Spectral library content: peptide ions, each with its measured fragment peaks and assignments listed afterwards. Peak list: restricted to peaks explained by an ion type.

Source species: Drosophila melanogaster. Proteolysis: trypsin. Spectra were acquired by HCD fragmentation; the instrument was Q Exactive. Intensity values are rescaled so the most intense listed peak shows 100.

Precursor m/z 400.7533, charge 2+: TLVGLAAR
158.092	7	y1-NH3
175.119	26	y1
187.144	100	a2
197.129	6	b2-H2O
215.139	33	b2
229.130	7	y2-NH3
242.150	4	int. GLA
246.156	8	y2
270.180	4	int. LVG
300.166	6	y3-NH3
313.186	6	int. GLAA
317.192	5	y3
430.276	5	y4
470.272	6	y5-NH3
487.298	40	y5
586.367	59	y6
Reliability: near certain, 99%

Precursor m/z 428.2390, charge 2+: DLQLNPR
101.071	19	immonium Q
158.092	17	y1-NH3
175.119	77	y1
201.123	100	a2
229.118	25	b2
255.145	30	y2-NH3
272.172	34	y2
386.216	16	y3
499.298	40	y4
610.330	20	y5-NH3
627.358	44	y5
Reliability: near certain, 98%

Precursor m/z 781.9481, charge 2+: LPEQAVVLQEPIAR
101.071	20	immonium Q
102.055	17	immonium E
175.119	38	y1
183.149	38	a2
199.108	21	int. PE-CO
211.144	30	b2
227.102	45	int. PE
240.097	14	int. EQ-H2O
258.108	18	int. EQ
299.171	13	int. QAV
340.186	20	b3
355.160	66	int. PEQ
426.196	43	int. PEQA
439.268	9	y4-NH3
456.292	55	y4
468.241	16	b4
511.286	14	a5
525.266	31	int. PEQAV
539.279	15	b5
585.336	19	y5
610.355	11	a6
624.333	12	int. PEQAVV
638.350	15	b6
713.394	38	y6
826.476	77	y7
925.547	100	y8
1024.614	70	y9
1095.651	60	y10
1206.690	8	y11-NH3
1223.708	26	y11
1352.752	28	y12
Reliability: near certain, 99%

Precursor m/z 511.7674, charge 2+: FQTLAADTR
101.071	12	immonium Q
120.081	100	immonium F
157.133	4	int. LA-CO
158.092	5	y1-NH3
175.119	12	y1
185.128	4	int. LA
187.144	5	int. TL-CO
215.139	5	int. TL
259.108	11	b2-NH3
259.140	4	y2-NH3
276.134	21	b2
276.166	70	y2
359.173	6	b3-H2O
377.182	5	b3
391.192	5	y3
462.230	8	y4
502.761	13	precursor-H2O²⁺
533.268	23	y5
646.353	15	y6
747.400	52	y7
858.428	8	y8-NH3
Reliability: near certain, 99%

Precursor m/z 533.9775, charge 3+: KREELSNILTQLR
101.071	13	immonium Q
102.055	6	immonium E
175.119	26	y1
271.175	9	y2-NH3
288.201	7	y2
416.260	13	y3
420.714	19	b7-NH3²⁺
429.227	17	b7²⁺
517.308	100	y4
543.285	8	b4
612.387	6	y5-H2O
630.393	91	y5
656.373	8	b5
725.385	8	b6-H2O
829.447	6	a7
840.416	12	b7-NH3
857.441	47	b7
942.537	10	a8
970.534	8	b8
Reliability: near certain, 99%

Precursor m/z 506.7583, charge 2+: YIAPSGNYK
129.103	12	y1-H2O
130.086	4	y1-NH3
136.076	91	immonium Y
141.102	6	int. AP-CO
145.061	4	int. SG
147.113	8	y1
157.134	9	int. IA-CO
169.097	5	int. AP
185.092	3	int. PS
185.129	4	int. IA
242.114	2	int. PSG
249.160	100	a2
277.155	27	b2
310.176	5	y2
333.166	20	y6²⁺
348.192	3	b3
356.156	8	int. PSGN
424.222	4	y3
481.240	10	y4
519.222	5	int. PSGNY
550.261	2	y5-H2O
568.272	15	y5
648.304	3	y6-NH3
665.325	36	y6
718.352	5	y7-H2O
736.362	47	y7
849.448	2	y8
Reliability: near certain, 99%